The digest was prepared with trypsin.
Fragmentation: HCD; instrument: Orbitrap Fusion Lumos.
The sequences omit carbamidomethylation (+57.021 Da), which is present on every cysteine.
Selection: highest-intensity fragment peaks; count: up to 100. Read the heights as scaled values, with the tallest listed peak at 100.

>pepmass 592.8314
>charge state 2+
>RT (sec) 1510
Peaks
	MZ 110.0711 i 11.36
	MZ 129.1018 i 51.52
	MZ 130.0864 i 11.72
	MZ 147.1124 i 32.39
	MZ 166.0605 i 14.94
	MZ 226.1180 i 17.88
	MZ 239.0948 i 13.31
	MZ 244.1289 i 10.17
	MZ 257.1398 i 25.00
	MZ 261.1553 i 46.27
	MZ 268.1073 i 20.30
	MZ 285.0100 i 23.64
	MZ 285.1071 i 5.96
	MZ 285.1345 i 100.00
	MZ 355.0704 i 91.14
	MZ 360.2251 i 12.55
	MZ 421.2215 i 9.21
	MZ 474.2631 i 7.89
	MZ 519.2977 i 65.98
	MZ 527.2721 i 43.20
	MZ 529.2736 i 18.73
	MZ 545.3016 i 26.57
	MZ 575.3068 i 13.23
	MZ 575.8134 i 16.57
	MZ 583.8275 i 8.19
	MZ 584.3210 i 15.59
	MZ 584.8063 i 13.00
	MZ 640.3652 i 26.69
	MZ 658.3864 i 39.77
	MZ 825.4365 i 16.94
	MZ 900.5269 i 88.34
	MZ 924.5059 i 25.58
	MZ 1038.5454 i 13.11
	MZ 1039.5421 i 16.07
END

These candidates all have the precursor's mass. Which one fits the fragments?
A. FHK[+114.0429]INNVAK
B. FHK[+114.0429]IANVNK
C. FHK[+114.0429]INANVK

B, peptide FHK[+114.0429]IANVNK. Count the b and y ions that match: 9 for A, 14 for B and 11 for C.

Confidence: 0.99
Peaks accounted for: H immonium (110.0711); y1-H2O (129.1018); y1-NH3 (130.0864); y1 (147.1124); y2-NH3 (244.1289); a2 (257.1398); y2 (261.1553); b2 (285.1345); y3 (360.2251); y4 (474.2631); y8²⁺ (519.2977); b3 (527.2721); y5 (545.3016); p-H2O²⁺ (583.8275); p-NH3²⁺ (584.3210); b4 (640.3652); y6 (658.3864); b6 (825.4365); y7 (900.5269); b7 (924.5059); b8 (1038.5454); b8 M+1 (1039.5421)